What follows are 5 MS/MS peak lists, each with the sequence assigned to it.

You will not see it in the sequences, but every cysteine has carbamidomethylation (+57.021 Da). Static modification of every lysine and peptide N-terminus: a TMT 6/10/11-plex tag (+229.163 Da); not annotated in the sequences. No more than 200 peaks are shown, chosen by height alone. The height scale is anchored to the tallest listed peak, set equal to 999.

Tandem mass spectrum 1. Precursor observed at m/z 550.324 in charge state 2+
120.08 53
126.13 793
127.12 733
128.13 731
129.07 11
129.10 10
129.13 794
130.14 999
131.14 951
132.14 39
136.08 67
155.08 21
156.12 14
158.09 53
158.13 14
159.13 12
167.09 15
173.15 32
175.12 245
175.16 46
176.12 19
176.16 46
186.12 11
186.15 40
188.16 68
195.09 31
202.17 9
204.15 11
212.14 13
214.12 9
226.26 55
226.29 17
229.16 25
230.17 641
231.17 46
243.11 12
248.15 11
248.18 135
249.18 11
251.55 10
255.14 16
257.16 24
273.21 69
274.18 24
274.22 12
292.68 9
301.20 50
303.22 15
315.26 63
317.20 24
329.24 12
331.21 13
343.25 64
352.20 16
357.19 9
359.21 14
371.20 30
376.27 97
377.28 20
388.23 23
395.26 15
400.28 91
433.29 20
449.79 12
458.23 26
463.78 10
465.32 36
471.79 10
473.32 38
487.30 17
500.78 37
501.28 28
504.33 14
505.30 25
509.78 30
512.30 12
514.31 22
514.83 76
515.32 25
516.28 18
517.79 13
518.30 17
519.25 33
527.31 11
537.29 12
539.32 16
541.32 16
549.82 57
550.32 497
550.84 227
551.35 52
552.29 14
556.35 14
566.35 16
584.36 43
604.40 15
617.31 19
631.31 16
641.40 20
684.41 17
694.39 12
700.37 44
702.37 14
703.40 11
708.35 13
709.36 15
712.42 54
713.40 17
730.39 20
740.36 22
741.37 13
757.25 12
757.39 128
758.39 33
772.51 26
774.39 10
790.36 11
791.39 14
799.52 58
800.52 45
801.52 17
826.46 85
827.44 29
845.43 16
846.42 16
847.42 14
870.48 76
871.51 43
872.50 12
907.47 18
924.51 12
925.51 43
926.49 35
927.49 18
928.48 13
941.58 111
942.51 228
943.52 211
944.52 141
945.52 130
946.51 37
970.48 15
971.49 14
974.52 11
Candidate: LGPSQNVR 0.99
Modifications: only the fixed ones
Calculated mass: 1098.6348 Da
Intensity explained: 66%
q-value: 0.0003
From protein: Protein TANC1 (TANC1, Q9C0D5)
Residues the ladder does not order: P3-S4
Marked peaks: 130.14 = tag reporter; 131.14 = tag reporter; 129.13 = tag reporter; 126.13 = tag reporter; 127.12 = tag reporter; 128.13 = tag reporter; 230.17 = intact tag; 550.32 = p++; 175.12 = y_1; 757.39 = y_7; 400.28 = b_2; 826.46 = b_6; 343.25 = b_1; 315.26 = a_1; 712.42 = b_5; 158.09 = y_1-NH3; 231.17 = intact tag isotope; 700.37 = y_6; 584.36 = b_4; 132.14 = tag reporter isotope; 371.20 = y_3-NH3; 257.16 = y_2-NH3; 274.18 = y_2; 388.23 = y_3; 740.36 = y_7-NH3; 176.12 = y_1 isotope; 516.28 = y_4; 566.35 = b_4-H2O; 541.32 = p-H2O++; 741.37 = y_7-NH3 isotope; 694.39 = b_5-H2O

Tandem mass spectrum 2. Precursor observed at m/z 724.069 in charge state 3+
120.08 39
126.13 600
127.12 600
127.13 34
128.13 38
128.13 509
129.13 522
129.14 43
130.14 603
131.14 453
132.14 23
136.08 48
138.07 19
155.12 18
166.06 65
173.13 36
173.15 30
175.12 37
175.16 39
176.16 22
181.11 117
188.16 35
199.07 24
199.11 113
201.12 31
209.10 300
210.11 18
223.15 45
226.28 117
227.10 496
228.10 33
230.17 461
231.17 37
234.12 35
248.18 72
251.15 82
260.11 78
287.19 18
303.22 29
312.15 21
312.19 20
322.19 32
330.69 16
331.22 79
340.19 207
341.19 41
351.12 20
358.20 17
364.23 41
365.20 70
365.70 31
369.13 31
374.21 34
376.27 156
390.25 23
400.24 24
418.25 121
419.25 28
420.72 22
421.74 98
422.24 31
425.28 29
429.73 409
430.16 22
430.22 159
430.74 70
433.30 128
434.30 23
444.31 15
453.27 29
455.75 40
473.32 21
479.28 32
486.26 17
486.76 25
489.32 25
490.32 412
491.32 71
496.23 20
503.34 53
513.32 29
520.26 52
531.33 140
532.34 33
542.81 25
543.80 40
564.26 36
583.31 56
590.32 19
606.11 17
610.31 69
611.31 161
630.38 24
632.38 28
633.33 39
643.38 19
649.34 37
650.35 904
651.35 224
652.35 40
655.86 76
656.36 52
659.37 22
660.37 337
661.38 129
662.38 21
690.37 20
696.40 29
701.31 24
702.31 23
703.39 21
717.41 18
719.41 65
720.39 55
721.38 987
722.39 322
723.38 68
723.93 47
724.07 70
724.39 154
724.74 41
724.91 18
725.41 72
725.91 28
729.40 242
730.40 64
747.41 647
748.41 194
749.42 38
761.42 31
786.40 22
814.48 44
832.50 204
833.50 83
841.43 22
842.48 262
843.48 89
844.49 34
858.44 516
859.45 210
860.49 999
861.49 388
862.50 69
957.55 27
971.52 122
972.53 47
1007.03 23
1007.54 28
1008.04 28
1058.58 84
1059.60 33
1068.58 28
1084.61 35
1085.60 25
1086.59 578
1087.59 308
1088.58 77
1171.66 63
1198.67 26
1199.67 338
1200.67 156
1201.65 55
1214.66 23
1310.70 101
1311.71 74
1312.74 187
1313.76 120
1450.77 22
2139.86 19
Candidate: TSIESLPELIHACGGK 0.99
Modifications: only the fixed ones
Calculated mass: 2169.1869 Da
Intensity explained: 84%
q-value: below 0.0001
From protein: Activating signal cointegrator 1 complex subunit 3 (ASCC3, Q8N3C0)
Residues the ladder does not order: none
Marked peaks: 860.49 = b_6; 721.38 = y_5; 650.35 = y_4; 747.41 = b_5; 130.14 = tag reporter; 126.13 = tag reporter; 127.12 = tag reporter; 1086.59 = b_8; 129.13 = tag reporter; 858.44 = y_6; 128.13 = tag reporter; 227.10 = PE internal; 230.17 = intact tag; 131.14 = tag reporter; 490.32 = y_3; 429.73 = y_6++; 861.49 = b_6 isotope; 1199.67 = b_9; 660.37 = b_4; 722.39 = y_5 isotope; 1087.59 = b_8 isotope; 209.10 = HA internal; 842.48 = b_6-H2O; 729.40 = b_5-H2O; 651.35 = y_4 isotope; 859.45 = y_6 isotope; 340.19 = LPE internal; 832.50 = a_6; 748.41 = b_5 isotope; 1312.74 = b_10; 430.22 = y_6++ isotope; 1200.67 = b_9 isotope; 376.27 = y_1; 531.33 = b_3; 661.38 = b_4 isotope; 433.30 = y_2; 971.52 = y_7; 418.25 = b_2; 181.11 = HA-CO internal; 199.11 = PE-CO internal; 1310.70 = y_10; 843.48 = b_6-H2O isotope; 1058.58 = a_8; 833.50 = a_6 isotope; 251.15 = IH internal; 331.22 = b_1; 1088.58 = b_8 2nd isotope; 655.86 = y_10++; 1311.71 = y_10 isotope; 491.32 = y_3 isotope; 724.07 = p+++; 862.50 = b_6 2nd isotope; 730.40 = b_5-H2O isotope; 503.34 = a_3; 656.36 = y_10++ isotope; 972.53 = y_7 isotope; 223.15 = IH-CO internal; 129.14 = tag reporter; 364.23 = LIH internal; 341.19 = LPE internal isotope; 128.13 = tag reporter; 231.17 = intact tag isotope; 173.13 = SI-CO internal; 1084.61 = y_8; 844.49 = b_6-H2O 2nd isotope; 127.13 = tag reporter; 532.34 = b_3 isotope; 228.10 = PE internal isotope; 322.19 = IHA internal; 201.12 = SI internal; 369.13 = HAC internal; 303.22 = a_1; 513.32 = b_3-H2O; 453.27 = LPEL internal; 632.38 = a_4; 1068.58 = b_8-H2O; 419.25 = b_2 isotope; 957.55 = b_7; 1085.60 = p++; 542.81 = y_8++; 400.24 = b_2-H2O; 390.25 = a_2; 132.14 = tag reporter isotope; 434.30 = y_2 isotope; 662.38 = b_4 2nd isotope; 703.39 = y_11-H2O++; 210.11 = HA internal isotope; 486.26 = y_7++

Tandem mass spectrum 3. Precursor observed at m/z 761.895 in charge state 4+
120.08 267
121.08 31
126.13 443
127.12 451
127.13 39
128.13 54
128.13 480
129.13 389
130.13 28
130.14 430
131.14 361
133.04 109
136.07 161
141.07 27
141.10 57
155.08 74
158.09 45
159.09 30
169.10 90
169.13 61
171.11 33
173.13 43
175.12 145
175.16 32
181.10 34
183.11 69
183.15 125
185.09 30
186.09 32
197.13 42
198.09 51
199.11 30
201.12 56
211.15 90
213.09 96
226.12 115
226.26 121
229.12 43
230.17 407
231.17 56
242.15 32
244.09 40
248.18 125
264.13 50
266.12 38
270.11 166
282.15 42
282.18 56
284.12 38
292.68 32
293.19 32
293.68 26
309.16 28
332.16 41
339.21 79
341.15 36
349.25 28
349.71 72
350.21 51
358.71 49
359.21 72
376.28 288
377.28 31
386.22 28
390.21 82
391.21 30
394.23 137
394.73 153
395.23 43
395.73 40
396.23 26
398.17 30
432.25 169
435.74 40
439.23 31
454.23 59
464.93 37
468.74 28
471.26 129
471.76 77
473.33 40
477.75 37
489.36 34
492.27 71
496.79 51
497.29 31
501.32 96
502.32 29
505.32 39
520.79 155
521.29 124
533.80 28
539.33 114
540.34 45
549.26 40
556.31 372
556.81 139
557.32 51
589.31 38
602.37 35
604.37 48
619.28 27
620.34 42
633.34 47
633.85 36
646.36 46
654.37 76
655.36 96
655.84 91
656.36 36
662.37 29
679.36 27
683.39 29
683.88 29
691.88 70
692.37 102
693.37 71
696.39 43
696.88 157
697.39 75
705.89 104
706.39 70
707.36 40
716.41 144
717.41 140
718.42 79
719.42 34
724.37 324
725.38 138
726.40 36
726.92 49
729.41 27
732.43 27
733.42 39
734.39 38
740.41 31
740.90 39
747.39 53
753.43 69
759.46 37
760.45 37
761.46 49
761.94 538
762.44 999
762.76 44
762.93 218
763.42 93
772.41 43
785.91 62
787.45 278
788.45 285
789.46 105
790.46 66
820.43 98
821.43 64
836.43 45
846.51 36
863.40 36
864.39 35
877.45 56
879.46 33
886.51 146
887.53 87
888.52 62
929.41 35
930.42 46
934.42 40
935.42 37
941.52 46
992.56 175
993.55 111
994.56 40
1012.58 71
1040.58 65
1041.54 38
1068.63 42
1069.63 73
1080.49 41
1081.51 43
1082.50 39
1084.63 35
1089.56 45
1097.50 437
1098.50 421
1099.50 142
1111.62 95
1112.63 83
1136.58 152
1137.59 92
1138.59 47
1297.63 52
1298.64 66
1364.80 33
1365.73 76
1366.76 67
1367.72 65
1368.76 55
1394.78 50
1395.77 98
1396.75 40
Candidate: RANNNAAVAPTTCPLQPVTDPFAFSR 0.90
Modifications: only the fixed ones
Calculated mass: 3043.5501 Da
Intensity explained: 34%
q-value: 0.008
From protein: Protein transport protein Sec16A (SEC16A, O15027)
Residues the ladder does not order: R1-A6, P10-T11, P14-Q16, P17-D20, P21-S25
Marked peaks: 128.13 = tag reporter; 127.12 = tag reporter; 126.13 = tag reporter; 130.14 = tag reporter; 230.17 = intact tag; 129.13 = tag reporter; 556.31 = b_9++; 131.14 = tag reporter; 724.37 = y_6; 120.08 = imm(F); 696.88 = b_12-H2O++; 520.79 = b_8++; 1136.58 = y_10; 175.12 = y_1; 556.81 = b_9++ isotope; 725.38 = y_6 isotope; 471.26 = b_7++; 521.29 = b_8++ isotope; 133.04 = imm(C(cam)); 705.89 = b_12++; 655.36 = b_11++; 1111.62 = b_9; 1112.63 = b_9 isotope; 339.21 = PLQ internal; 471.76 = b_7++ isotope; 706.39 = b_12++ isotope; 1040.58 = b_8; 785.91 = b_13++; 231.17 = intact tag isotope; 128.13 = tag reporter; 557.32 = b_9++ 2nd isotope; 941.52 = b_7; 646.36 = b_11-H2O++; 158.09 = y_1-NH3; 707.36 = y_6-NH3; 435.74 = b_6++; 127.13 = tag reporter; 242.15 = AAV internal; 121.08 = imm(F) isotope; 391.21 = y_3-H2O; 130.13 = tag reporter

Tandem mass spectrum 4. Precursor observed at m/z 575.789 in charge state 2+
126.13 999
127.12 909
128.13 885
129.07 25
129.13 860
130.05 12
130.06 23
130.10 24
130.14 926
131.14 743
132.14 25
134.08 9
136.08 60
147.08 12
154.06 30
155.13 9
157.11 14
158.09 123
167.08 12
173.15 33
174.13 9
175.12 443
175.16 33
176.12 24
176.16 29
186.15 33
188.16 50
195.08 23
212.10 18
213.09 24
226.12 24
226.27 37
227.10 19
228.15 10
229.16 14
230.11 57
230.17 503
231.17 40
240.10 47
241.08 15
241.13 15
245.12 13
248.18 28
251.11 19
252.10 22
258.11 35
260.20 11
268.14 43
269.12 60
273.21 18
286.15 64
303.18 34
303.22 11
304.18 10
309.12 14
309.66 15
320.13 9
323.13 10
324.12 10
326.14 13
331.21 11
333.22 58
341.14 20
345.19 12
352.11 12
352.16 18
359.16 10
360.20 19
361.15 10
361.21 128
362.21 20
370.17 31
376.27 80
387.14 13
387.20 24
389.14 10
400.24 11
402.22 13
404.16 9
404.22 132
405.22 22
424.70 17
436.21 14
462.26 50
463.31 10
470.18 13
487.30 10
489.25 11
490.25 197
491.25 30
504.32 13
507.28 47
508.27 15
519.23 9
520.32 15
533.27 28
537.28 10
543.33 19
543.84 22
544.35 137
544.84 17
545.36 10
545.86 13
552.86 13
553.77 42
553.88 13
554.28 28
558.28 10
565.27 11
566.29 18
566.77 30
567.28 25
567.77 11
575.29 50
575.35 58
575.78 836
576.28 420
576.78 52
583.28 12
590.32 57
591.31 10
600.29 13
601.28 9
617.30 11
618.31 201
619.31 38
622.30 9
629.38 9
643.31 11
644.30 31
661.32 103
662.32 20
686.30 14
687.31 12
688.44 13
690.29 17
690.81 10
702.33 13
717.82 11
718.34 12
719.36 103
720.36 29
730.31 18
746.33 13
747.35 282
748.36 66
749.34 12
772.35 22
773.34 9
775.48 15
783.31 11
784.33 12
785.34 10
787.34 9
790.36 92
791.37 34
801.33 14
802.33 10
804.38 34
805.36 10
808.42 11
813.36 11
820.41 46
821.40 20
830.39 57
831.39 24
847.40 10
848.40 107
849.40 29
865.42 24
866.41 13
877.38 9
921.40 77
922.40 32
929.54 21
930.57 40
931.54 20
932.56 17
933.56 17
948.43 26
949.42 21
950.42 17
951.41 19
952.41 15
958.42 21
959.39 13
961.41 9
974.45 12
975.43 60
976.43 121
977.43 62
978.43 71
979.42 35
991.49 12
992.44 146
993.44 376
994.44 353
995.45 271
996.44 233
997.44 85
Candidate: MEQETQR 0.99
Modifications: only the fixed ones
Calculated mass: 1149.5651 Da
Intensity explained: 60%
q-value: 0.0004
From protein: A-kinase anchor protein 9 (AKAP9, Q99996)
Residues the ladder does not order: none
Marked peaks: 126.13 = tag reporter; 130.14 = tag reporter; 127.12 = tag reporter; 128.13 = tag reporter; 129.13 = tag reporter; 131.14 = tag reporter; 230.17 = intact tag; 175.12 = y_1; 747.35 = b_4; 618.31 = b_3; 490.25 = b_2; 404.22 = y_3; 361.21 = b_1; 158.09 = y_1-NH3; 848.40 = b_5; 661.32 = y_5; 719.36 = a_4; 790.36 = y_6; 748.36 = b_4 isotope; 286.15 = y_2-NH3; 333.22 = a_1; 830.39 = b_5-H2O; 590.32 = a_3; 230.11 = TQ internal; 462.26 = a_2; 240.10 = EQ-H2O internal; 820.41 = a_5; 231.17 = intact tag isotope; 619.31 = b_3 isotope; 258.11 = EQ internal; 303.18 = y_2; 791.37 = y_6 isotope; 644.30 = y_5-NH3; 491.25 = b_2 isotope; 720.36 = a_4 isotope; 849.40 = b_5 isotope; 533.27 = y_4; 132.14 = tag reporter isotope; 176.12 = y_1 isotope; 387.20 = y_3-NH3; 831.39 = b_5-H2O isotope; 772.35 = y_6-H2O; 341.14 = QET-H2O internal; 362.21 = b_1 isotope; 212.10 = TQ-H2O internal; 157.11 = y_1-H2O; 643.31 = y_5-H2O; 359.16 = QET internal; 304.18 = y_2 isotope; 601.28 = b_3-NH3; 773.34 = y_6-NH3

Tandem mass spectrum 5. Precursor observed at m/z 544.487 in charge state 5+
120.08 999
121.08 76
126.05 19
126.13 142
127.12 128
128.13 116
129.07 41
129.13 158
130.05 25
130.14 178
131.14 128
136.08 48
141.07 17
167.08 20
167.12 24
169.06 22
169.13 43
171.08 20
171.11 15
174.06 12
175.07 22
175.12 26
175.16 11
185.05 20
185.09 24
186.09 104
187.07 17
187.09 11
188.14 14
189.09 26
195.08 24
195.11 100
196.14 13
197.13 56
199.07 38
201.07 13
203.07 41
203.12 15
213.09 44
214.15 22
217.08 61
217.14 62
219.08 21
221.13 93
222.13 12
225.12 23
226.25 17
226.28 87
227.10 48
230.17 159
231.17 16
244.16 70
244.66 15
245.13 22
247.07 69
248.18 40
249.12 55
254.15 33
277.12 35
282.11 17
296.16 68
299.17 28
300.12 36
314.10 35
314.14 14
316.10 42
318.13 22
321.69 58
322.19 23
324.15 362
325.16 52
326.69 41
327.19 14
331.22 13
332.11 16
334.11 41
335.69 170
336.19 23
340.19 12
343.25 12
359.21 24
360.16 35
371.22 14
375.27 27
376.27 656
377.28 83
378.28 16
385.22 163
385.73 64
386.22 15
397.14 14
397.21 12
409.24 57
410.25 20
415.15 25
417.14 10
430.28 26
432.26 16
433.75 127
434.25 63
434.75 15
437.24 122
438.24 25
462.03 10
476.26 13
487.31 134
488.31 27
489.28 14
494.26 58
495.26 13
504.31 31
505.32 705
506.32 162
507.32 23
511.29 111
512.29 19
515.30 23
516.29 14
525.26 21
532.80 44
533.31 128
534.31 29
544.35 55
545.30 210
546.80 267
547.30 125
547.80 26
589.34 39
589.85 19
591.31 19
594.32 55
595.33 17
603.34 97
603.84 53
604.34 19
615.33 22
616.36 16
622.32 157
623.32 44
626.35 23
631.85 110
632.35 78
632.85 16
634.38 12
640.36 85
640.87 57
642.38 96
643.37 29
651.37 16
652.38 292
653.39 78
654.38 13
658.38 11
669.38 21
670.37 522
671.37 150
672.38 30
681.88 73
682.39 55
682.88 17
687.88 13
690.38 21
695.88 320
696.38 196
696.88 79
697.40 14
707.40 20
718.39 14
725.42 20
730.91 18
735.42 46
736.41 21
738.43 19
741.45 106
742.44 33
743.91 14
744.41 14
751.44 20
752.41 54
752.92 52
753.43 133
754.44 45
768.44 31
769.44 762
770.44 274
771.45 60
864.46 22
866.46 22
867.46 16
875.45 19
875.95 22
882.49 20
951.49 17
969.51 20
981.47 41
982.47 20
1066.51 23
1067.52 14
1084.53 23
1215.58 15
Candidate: TTTHVPPELGQIMDSETFEK 0.99
Modifications: only the fixed ones
Calculated mass: 2717.3988 Da
Intensity explained: 82%
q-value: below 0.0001
From protein: CAAX prenyl protease 1 homolog (ZMPSTE24, O75844)
Residues the ladder does not order: P7-E8, S15-E16
Marked peaks: 120.08 = imm(F); 769.44 = b_5; 505.32 = y_2; 376.27 = y_1; 670.37 = b_4; 324.15 = PPE internal; 695.88 = b_11++; 652.38 = y_3; 770.44 = b_5 isotope; 546.80 = b_8++; 696.38 = b_11++ isotope; 130.14 = tag reporter; 335.69 = b_4++; 385.22 = b_5++; 506.32 = y_2 isotope; 230.17 = intact tag; 129.13 = tag reporter; 622.32 = PPELGQ internal; 671.37 = b_4 isotope; 126.13 = tag reporter; 487.31 = y_2-H2O; 753.43 = y_4; 533.31 = b_3; 127.12 = tag reporter; 131.14 = tag reporter; 433.75 = b_6++; 547.30 = b_8++ isotope; 437.24 = PPEL internal; 128.13 = tag reporter; 631.85 = b_10++; 741.45 = a_5; 186.09 = GQ internal; 195.11 = PP internal; 603.34 = b_9++; 642.38 = a_4; 221.13 = TF-CO internal; 377.28 = y_1 isotope; 696.88 = b_11++ 2nd isotope; 632.35 = b_10++ isotope; 653.39 = y_3 isotope; 121.08 = imm(F) isotope; 244.16 = y_2-H2O++; 247.07 = MD internal; 385.73 = b_5++ isotope; 434.25 = b_6++ isotope; 217.14 = IM-CO internal; 217.08 = SE internal; 771.45 = b_5 2nd isotope; 494.26 = PPELG internal; 197.13 = VP internal; 249.12 = TF internal; 752.41 = b_12++; 603.84 = b_9++ isotope; 325.16 = PPE internal isotope; 752.92 = b_12++ isotope; 227.10 = PE internal; 735.42 = y_4-H2O; 754.44 = y_4 isotope; 623.32 = PPELGQ internal isotope; 169.13 = VP-CO internal; 316.10 = MDS-H2O internal; 334.11 = MDS internal; 326.69 = y_3++; 203.07 = DS internal; 199.07 = SE-H2O internal; 300.12 = SET-H2O internal; 360.16 = IMD internal; 314.10 = DSE-H2O internal; 277.12 = FE internal; 742.44 = a_5 isotope; 672.38 = b_4 2nd isotope; 534.31 = b_3 isotope; 299.17 = LGQ internal; 488.31 = y_2-H2O isotope; 189.09 = SE-CO internal; 547.80 = b_8++ 2nd isotope; 438.24 = PPEL internal isotope; 167.12 = PP-CO internal; 507.32 = y_2 2nd isotope; 336.19 = b_4++ isotope; 515.30 = b_3-H2O; 1066.51 = y_7-H2O; 1084.53 = y_7; 318.13 = SET internal; 245.13 = IM internal; 175.07 = DS-CO internal; 864.46 = y_5-H2O; 875.95 = b_14++ isotope; 525.26 = PELGQ internal; 736.41 = y_4-NH3; 219.08 = MD-CO internal; 969.51 = y_6; 751.44 = b_5-H2O; 185.05 = DS-H2O internal; 875.45 = b_14++; 604.34 = b_9++ 2nd isotope; 951.49 = y_6-H2O; 632.85 = b_10++ 2nd isotope; 432.26 = b_2; 231.17 = intact tag isotope; 332.11 = DSE internal; 378.28 = y_1 2nd isotope; 1215.58 = y_8; 171.11 = LG internal; 434.75 = b_6++ 2nd isotope; 244.66 = y_2-H2O++ isotope; 1067.52 = y_7-H2O isotope; 743.91 = b_12-NH3++; 744.41 = b_12-NH3++ isotope; 327.19 = y_3++ isotope; 331.22 = b_1; 495.26 = PPELG internal isotope; 397.21 = PELG internal; 222.13 = TF-CO internal isotope; 187.09 = GQ internal isotope

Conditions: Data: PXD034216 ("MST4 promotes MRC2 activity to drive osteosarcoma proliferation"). Sample: Homo sapiens. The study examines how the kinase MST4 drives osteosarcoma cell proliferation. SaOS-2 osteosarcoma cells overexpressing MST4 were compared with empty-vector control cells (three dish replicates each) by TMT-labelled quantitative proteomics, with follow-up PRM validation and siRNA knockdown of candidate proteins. Cell pellets lysed in SDT buffer, FASP trypsin digestion, TMT 6-plex labelling, high-pH reverse-phase fractionation, nanoLC C18 separation, Orbitrap data-dependent top10 HCD acquisition in positive mode. The sample: strain: SaOS-2; material: osteosarcoma cells; tmt mix: MST4 overexpression and empty vector control, three replicates each. Digested with trypsin. Instrument: Orbitrap Fusion (fragmentation by HCD).